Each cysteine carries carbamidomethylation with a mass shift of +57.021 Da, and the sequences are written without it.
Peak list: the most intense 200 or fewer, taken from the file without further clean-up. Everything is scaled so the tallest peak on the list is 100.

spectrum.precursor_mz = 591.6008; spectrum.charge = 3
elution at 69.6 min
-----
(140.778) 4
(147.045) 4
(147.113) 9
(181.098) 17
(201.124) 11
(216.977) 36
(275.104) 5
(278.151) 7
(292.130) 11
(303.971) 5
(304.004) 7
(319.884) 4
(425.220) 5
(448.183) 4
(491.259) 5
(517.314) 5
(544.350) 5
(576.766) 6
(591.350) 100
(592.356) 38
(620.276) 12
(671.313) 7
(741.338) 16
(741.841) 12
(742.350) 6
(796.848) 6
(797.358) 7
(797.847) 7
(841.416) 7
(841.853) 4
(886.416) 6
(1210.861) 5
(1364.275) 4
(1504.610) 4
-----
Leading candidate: YQLESHENFEAFMK
Confidence: secure
Modifications: none
Molecular formula: C80H113N19O25S
Calculated monoisotopic mass: 1771.7876 Da
Error: -3.9 ppm
Share of listed intensity explained: 26%
Bonds covered: 7 of 13
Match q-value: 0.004
Protein match: Fatty acid binding protein 1-A, liver (fabp1a, Q1AMT3)
Residues: 7-20
Residues whose order the peaks leave open: Y1-Q2, L3-E4, H6-E7, N8-A11
Fragment ions: 147.113 y1, 275.104 b2-NH3, 278.151 y2, 292.130 b2, 425.220 y3, 576.766 y9^2, 620.276 y10^2, 741.338 y12^2, 741.841 y12^2+i, 742.350 y12^2+2i, 796.848 y13-NH3^2, 886.416 y7

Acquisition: The sample was prepared from Danio rerio. The sample: material: photoreceptor outer segments (retina); genotype: bbs1 knockout; time: adult, 5 months; extract: sucrose gradient enriched outer segments. Proteolysis was carried out with trypsin. These are HCD spectra acquired on Q Exactive HF.